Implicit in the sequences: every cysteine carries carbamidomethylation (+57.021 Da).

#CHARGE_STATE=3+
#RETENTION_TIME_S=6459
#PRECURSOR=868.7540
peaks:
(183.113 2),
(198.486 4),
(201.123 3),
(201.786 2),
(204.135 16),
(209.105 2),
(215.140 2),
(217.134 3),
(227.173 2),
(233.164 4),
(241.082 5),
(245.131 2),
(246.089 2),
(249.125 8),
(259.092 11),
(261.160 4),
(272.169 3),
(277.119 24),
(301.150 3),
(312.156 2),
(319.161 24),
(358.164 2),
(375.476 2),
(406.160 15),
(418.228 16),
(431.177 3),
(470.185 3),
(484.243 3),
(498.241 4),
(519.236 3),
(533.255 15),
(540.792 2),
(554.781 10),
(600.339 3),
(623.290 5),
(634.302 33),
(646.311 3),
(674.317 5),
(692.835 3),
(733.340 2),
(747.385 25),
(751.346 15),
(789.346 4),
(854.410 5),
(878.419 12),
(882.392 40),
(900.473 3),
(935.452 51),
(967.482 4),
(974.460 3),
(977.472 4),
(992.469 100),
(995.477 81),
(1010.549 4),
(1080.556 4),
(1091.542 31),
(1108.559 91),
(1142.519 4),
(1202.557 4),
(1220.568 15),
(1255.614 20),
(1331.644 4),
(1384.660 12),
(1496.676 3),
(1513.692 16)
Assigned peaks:
204.135,y2+ +GK
319.161,y3+ +D
418.228,y4+ +V
533.255,y5+ +D
634.302,y6+ +T
747.385,y7+ +I
878.419,y8+ +M
935.452,y9+ +G
992.469,y10+ +G
1091.542,y11+ +V
1220.568,y12+ +E
1496.676,y14+ +FE
623.290,b5+
312.156,b5++
751.346,b7+ +GA
882.392,b8+ +M
995.477,b9+ +L
498.241,b9++
1108.559,b10+ +L
554.781,b10++
1255.614,b11+ +F
1384.660,b12+ +E
692.835,b12++
1513.692,b13+ +E
301.150,y3-H2O+
974.460,y10-H2O+
1202.557,y12-H2O+
733.340,b7-H2O+
977.472,b9-H2O+
967.482,a9+
1080.556,a10+
209.105,internal-HA
215.140,internal-IT
217.134,internal-ML-CO
227.173,internal-LL
233.164,internal-LF-CO
241.082,internal-EE-H2O
245.131,internal-ML
246.089,internal-GGM
249.125,internal-FE-CO
259.092,internal-EE
261.160,internal-LF
277.119,internal-FE
406.160,internal-FEE
431.177,internal-TDVD
Best match: IWDHAGAMLLFEEVGGMITDVDGK
Match confidence: confident
Could also be: none close
Modifications: none; Elemental formula: C116H178N28O36S2; Error: +0.1 ppm; Explained intensity: 92%; Bond coverage: 17 of 23; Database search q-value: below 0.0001; Taxon: Sordaria macrospora; Observed mass: 2603.240 Da

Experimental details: Source organism: Sordaria macrospora. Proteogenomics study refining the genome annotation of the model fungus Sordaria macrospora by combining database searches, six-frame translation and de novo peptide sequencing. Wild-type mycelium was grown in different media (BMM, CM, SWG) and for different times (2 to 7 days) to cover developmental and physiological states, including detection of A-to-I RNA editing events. Sample details: strain: R19027 (wild type); genotype: wild type; genome: PRJNA391581; material: mycelium; time: 7 days; medium: BMM liquid medium; method: trypsin digestion, pH 8. Protease for the digest: trypsin.